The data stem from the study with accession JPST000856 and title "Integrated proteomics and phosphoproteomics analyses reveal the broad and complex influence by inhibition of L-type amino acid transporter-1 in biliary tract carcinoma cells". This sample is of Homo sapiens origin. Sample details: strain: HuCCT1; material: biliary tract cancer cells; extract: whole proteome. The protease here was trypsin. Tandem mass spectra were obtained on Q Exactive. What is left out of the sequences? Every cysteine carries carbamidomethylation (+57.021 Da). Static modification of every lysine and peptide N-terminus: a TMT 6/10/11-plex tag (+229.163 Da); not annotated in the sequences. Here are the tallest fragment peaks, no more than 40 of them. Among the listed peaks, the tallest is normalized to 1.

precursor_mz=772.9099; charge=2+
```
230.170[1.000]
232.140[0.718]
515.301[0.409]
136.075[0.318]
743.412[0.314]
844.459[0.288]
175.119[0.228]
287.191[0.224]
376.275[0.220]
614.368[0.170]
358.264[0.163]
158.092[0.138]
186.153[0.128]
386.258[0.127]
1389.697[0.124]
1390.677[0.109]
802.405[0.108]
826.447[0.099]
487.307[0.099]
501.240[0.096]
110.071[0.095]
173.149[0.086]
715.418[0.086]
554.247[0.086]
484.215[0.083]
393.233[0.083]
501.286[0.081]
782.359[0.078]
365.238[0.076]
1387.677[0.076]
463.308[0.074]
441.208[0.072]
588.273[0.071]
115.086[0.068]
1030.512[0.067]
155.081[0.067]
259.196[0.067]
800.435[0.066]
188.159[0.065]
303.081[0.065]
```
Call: GVQ[Deamidated]VETISPGDGR (confidence 0.99)
PTMs: deamidation on Q3
Intensity explained: 70%
Bond coverage: 10 of 12
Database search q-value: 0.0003
Species: Homo sapiens
Peaks accounted for:
230.170: whole tag
232.140: y2
515.301: b3
743.412: b5
844.459: b6
175.119: y1
287.191: b1
614.368: b4
358.264: a2
158.092: y1-NH3
386.258: b2
802.405: y8
826.447: b6-H2O
487.307: a3
501.240: y5
715.418: a5
484.215: y5-NH3
588.273: y6
1030.512: y10
155.081: PG internal
259.196: a1